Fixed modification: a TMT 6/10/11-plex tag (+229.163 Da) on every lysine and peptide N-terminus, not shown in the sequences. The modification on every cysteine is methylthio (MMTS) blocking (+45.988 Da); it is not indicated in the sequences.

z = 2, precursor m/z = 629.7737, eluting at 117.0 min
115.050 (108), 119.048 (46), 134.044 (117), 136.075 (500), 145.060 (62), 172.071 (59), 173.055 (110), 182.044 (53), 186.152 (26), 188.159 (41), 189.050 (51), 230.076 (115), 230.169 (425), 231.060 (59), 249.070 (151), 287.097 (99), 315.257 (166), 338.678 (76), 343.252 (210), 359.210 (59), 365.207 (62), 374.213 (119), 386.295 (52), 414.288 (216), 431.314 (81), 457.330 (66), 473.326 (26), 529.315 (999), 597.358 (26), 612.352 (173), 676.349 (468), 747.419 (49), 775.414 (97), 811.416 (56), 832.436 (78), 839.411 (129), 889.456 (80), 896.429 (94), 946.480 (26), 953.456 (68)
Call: LADM(ox)YGGGDD - 0.99
Elemental formula: C49[13C]4H80N11[15N]O21S; Precursor error: -4.6 ppm; Share of listed intensity explained: 86%; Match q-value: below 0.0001; Observed mass: 1257.533 Da; Order not fixed by the main ion series: none
Matched peaks:
- int. GG, 115.050
- y1, 134.044
- Imm-Y, 136.075
- int. GD-CO, 145.060
- int. GGG, 172.071
- int. GD, 173.055
- int. GGD, 230.076
- intact tag, 230.169
- y2-H2O, 231.060
- y2, 249.070
- int. GGGD, 287.097
- a1, 315.257
- b1, 343.252
- a2, 386.295
- b2, 414.288
- b3, 529.315
- b4-CH4SO, 612.352
- b4, 676.349
- b5-CH4SO, 775.414
- a5, 811.416
- b6-CH4SO, 832.436
- b5, 839.411
- b7-CH4SO, 889.456
- b6, 896.429
- b8-CH4SO, 946.480
- b7, 953.456

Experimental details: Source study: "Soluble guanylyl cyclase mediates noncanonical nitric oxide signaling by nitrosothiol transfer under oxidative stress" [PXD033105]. Species in the dataset: Mus musculus and Rattus norvegicus. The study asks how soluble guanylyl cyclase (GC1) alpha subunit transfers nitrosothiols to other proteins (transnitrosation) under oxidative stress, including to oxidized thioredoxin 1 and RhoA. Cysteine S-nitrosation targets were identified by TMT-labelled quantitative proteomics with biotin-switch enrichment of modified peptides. Proteins digested with trypsin, TMT 10-plex labelled, pooled, high-pH RP fractionated; biotinylated (formerly S-nitrosated) peptides enriched by avidin affinity; nano-LC C18 on Orbitrap, data-dependent CID MS/MS. The protease here was trypsin. These spectra were measured on Q Exactive HF.